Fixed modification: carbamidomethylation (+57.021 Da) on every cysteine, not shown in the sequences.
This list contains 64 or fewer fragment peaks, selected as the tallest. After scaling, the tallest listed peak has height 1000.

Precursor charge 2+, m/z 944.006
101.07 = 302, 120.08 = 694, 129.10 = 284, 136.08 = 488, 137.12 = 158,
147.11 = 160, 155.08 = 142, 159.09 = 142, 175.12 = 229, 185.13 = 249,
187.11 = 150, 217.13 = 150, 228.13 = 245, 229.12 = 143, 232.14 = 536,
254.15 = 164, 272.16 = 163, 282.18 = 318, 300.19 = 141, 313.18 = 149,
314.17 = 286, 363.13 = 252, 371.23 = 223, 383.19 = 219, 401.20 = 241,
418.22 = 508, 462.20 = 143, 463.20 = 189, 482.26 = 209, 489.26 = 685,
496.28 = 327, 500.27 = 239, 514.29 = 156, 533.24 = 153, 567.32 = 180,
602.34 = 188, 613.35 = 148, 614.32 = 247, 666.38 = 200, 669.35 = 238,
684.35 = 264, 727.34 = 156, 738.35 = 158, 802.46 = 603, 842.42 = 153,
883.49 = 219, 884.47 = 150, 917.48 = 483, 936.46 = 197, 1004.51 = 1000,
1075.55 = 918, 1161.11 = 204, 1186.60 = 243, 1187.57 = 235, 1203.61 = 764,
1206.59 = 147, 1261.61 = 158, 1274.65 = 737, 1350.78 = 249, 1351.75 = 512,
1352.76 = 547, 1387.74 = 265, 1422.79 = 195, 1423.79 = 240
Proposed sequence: VSIAELAQASN(deam)SLIAWGR (very high, 99%)
Modified residues: deamidation on N11
Elemental formula: C83H135N23O27
Source protein: DDRGK domain-containing protein 1 (DDRGK1, Q96HY6)
Residues whose order the peaks leave open: V1-S2, S12-L13
Peak identities: 101.07 (imm(Q)), 159.09 (imm(W)), 175.12 (y1), 185.13 (internal IA), 187.11 (b2), 232.14 (y2), 254.15 (internal SIA-H2O), 272.16 (internal SIA), 282.18 (b3-H2O), 300.19 (b3), 313.18 (internal LAQ), 314.17 (internal IAE), 371.23 (b4), 401.20 (y3-NH3), 418.22 (y3), 482.26 (b5-H2O), 489.26 (y4), 500.27 (b5), 602.34 (y5), 613.35 (b6), 666.38 (b7-H2O), 802.46 (y7), 842.42 (y16-NH3++), 883.49 (b9), 917.48 (y8), 1004.51 (y9), 1075.55 (y10), 1186.60 (y11-NH3), 1203.61 (y11), 1274.65 (y12), 1387.74 (y13)

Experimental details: The sample is from Homo sapiens. Experimental condition: material: prostate tissue (FFPE radical prostatectomy); extract: whole cell protein extract, SAX fractionated; method: Super-SILAC spike-in reference, Q Exactive. Proteolytic enzyme: trypsin. Ions fragmented via HCD.